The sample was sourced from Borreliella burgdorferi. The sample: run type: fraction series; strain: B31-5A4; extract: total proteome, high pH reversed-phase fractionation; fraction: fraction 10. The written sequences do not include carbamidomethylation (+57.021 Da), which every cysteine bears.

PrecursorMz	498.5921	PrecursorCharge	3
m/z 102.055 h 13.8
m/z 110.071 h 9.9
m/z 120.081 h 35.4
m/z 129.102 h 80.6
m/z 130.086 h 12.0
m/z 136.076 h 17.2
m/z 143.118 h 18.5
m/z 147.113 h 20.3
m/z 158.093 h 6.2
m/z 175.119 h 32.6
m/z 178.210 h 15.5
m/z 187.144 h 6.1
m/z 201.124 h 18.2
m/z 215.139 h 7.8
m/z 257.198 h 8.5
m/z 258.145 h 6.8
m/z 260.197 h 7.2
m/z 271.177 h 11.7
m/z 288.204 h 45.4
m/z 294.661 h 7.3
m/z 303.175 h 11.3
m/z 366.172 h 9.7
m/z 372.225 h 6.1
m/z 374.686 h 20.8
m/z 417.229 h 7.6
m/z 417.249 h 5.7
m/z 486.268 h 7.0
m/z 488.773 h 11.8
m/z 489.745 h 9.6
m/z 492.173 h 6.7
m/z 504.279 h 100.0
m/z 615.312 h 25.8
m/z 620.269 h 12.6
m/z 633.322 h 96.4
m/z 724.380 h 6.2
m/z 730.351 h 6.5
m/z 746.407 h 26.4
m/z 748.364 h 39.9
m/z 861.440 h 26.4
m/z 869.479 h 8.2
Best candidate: KKN(deam)GGFDLESEIR
Reliability: 0.99
PTMs: deamidation on N3; Error: +1.5 ppm; Explained intensity: 58%; Cleavages seen: 9 of 12
Fragment assignments:
  102.055 imm. E
  120.081 imm. F
  129.102 b2++
  158.093 y1-NH3
  175.119 y1
  257.198 b2
  271.177 y2-NH3
  288.204 y2
  366.172 b7-NH3++
  372.225 b3
  374.686 b7++
  417.249 y3
  486.268 b5
  504.279 y4
  730.351 b7-H2O
  746.407 y6
  748.364 b7
  861.440 b8